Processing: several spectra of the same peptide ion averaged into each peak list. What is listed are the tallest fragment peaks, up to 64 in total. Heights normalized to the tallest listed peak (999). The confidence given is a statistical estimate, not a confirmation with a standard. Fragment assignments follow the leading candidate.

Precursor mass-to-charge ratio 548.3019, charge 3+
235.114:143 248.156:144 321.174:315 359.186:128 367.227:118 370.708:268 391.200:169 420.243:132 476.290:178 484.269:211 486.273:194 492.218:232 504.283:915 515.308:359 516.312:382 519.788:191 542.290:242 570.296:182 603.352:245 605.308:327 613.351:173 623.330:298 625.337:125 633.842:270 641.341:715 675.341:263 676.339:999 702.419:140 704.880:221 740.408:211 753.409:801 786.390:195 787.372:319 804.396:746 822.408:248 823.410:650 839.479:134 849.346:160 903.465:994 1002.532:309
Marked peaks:
- b2, 235.114
- y2, 248.156
- b6++, 321.174
- y3-H2O, 359.186
- PGVL internal, 367.227
- b7++, 370.708
- b4, 391.200
- b8++, 420.243
- a5, 476.290
- b9++, 484.269
- b5-H2O, 486.273
- y4, 492.218
- b5, 504.283
- b10++, 519.788
- precursor-H2O+++, 542.290
- y10++, 570.296
- PGVLHV internal, 603.352
- y5, 605.308
- a6, 613.351
- b6-H2O, 623.330
- b12-NH3++, 625.337
- b12++, 633.842
- b6, 641.341
- y6, 676.339
- y13++, 704.880
- b7, 740.408
- y14++, 753.409
- y7-H2O, 786.390
- y7-NH3, 787.372
- y7, 804.396
- b8, 839.479
- y8, 903.465
- y9, 1002.532
Best hit: HPGVLHVVQALDETK (secure, 99%)
Modifications: none
Formula: C73H119N21O22
Monoisotopic mass: 1641.8839 Da
Cleavages seen: 12 of 14

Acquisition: The sample was sourced from Zea mays. Note that fragmentation was by CID.